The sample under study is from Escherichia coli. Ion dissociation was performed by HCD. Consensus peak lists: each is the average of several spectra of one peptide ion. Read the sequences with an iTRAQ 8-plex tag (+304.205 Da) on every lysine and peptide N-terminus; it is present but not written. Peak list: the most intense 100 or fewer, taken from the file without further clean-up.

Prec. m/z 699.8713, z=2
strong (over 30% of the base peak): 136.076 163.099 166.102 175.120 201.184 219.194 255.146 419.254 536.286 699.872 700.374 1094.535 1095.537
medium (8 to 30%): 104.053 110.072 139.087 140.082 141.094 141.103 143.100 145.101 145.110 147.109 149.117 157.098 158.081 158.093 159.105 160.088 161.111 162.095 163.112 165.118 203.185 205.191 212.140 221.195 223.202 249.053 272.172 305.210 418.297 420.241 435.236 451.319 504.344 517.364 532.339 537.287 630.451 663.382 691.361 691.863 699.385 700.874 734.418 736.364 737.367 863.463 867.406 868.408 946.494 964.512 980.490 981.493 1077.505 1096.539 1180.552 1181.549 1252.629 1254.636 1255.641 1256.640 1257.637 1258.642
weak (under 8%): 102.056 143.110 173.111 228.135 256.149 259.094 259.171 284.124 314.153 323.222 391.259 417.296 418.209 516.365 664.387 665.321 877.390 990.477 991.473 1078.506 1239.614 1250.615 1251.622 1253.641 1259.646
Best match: NLMAETYPR
Estimated probability: 99%
Modifications: only the fixed ones | Monoisotopic mass: 1397.7280 Da | Share of listed intensity explained: 45% | Bond coverage: 8 of 8 | Protein match: Cytochrome bd-II ubiquinol oxidase subunit 1 (appC, P26459) | Residues: 309-317 | Taxon: Escherichia coli | Stretches of unproven order: none
Annotated peaks: E immonium = 102.056, M immonium = 104.053, Y immonium = 136.076, y(1)-NH3 = 158.093, y(1) = 175.120, y(2)-NH3 = 255.146, y(2)-NH3 M+1 = 256.149, y(2) = 272.172, whole tag = 305.210, a(1) = 391.259, y(3)-NH3 = 418.209, b(1) = 419.254, y(3) = 435.236, a(2) = 504.344, b(2) = 532.339, y(4) = 536.286, y(4) M+1 = 537.287, b(3) = 663.382, b(3) M+1 = 664.387, y(5) = 665.321, prec-NH3++ = 691.361, prec-NH3++ M+1 = 691.863, prec++ = 699.872, prec++ M+1 = 700.374, prec++ M+2 = 700.874, b(4) = 734.418, y(6) = 736.364, y(6) M+1 = 737.367, b(5) = 863.463, y(7) = 867.406, y(7) M+1 = 868.408, b(6)-H2O = 946.494, b(6) = 964.512, y(8) = 980.490, y(8) M+1 = 981.493